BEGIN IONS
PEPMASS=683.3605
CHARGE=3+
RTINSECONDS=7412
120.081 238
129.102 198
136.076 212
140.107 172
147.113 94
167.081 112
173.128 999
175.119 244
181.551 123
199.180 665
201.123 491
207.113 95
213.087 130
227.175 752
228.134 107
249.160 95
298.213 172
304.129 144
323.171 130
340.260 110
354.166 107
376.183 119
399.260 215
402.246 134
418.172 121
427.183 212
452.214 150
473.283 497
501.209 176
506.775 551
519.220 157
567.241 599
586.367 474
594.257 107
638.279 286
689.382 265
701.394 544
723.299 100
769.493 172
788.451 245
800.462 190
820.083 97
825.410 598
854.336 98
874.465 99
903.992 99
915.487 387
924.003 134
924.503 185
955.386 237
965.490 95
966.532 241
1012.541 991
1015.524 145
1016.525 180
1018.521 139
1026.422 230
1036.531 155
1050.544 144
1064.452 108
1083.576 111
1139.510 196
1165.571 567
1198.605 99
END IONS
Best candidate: ILATPPQEDAPS(+27.99)VDIANIR
Confidence: 90%
Mods: formylation on S12
Elemental formula: C89H146N24O31
Mass error: +0.5 ppm
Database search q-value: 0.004
From protein: Transketolase (TKT, P29401)
Stretches of unproven order: P5-E8, N17-I18
Assigned peaks:
175.119 → y1
402.246 → y3
473.283 → y4
586.367 → y5
701.394 → y6
800.462 → y7
915.487 → y8
1012.541 → y9
506.775 → y9 2+
1083.576 → y10
1198.605 → y11
825.410 → y15 2+
227.175 → b2
298.213 → b3
399.260 → b4
965.490 → b9
1036.531 → b10
1018.521 → b10-H2O
199.180 → a2
213.087 → internal PS(+27.99)
228.134 → internal NI
323.171 → internal PPQ
427.183 → internal PS(+27.99)VD
452.214 → internal PPQE
567.241 → internal PPQED
638.279 → internal PPQEDA

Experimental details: The study covers Escherichia coli and Homo sapiens. Sample conditions: strain: A549; material: cells; treatment: no fixation; dose: 1 mM labeling reagent; time: 30 min labeling; medium: Ham's F-12K with 10% FBS. The protease here was trypsin. Instrument and fragmentation method: Orbitrap Eclipse, HCD.